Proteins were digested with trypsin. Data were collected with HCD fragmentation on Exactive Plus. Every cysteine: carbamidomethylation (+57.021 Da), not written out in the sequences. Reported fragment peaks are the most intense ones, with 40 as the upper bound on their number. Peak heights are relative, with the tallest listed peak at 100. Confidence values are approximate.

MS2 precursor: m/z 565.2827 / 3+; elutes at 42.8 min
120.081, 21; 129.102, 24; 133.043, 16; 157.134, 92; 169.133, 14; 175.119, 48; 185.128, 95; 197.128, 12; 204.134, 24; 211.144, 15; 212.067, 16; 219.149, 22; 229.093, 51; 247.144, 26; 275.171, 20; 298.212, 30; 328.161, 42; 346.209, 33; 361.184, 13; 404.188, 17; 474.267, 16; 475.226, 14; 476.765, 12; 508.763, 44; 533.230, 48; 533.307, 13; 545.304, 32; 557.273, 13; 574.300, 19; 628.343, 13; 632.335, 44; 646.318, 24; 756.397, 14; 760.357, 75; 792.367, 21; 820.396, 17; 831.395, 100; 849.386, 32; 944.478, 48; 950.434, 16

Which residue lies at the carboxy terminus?
That is lysine (K).

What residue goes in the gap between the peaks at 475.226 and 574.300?
Difference 99.074, in line with valine (V) (residue mass 99.068).

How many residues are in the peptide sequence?
Residues: 17.

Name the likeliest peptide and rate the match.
{"NNVFVVATGCSAQAAGK": 0.99}

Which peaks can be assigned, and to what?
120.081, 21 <immonium F>; 129.102, 24 <y1-H2O>; 133.043, 16 <immonium C(cam)>; 157.134, 92 <none>; 169.133, 14 <none>; 175.119, 48 <none>; 185.128, 95 <none>; 197.128, 12 <none>; 204.134, 24 <y2>; 211.144, 15 <none>; 212.067, 16 <b2-NH3>; 219.149, 22 <none>; 229.093, 51 <b2>; 247.144, 26 <none>; 275.171, 20 <y3>; 298.212, 30 <none>; 328.161, 42 <b3>; 346.209, 33 <y4>; 361.184, 13 <none>; 404.188, 17 <none>; 474.267, 16 <y5>; 475.226, 14 <b4>; 476.765, 12 <none>; 508.763, 44 <none>; 533.230, 48 <none>; 533.307, 13 <none>; 545.304, 32 <y6>; 557.273, 13 <b5-NH3>; 574.300, 19 <b5>; 628.343, 13 <none>; 632.335, 44 <y7>; 646.318, 24 <none>; 756.397, 14 <none>; 760.357, 75 <none>; 792.367, 21 <y8>; 820.396, 17 <none>; 831.395, 100 <none>; 849.386, 32 <y9>; 944.478, 48 <none>; 950.434, 16 <y10>
Likely interfering peptide: ALLANIENDR [z=2] - 175.119 [y1]; 185.128 [b2]; 298.212 [b3]; 404.188 [y3]; 533.230 [y4]; 646.318 [y5]; 760.357 [y6]; 831.395 [y7]; 944.478 [y8]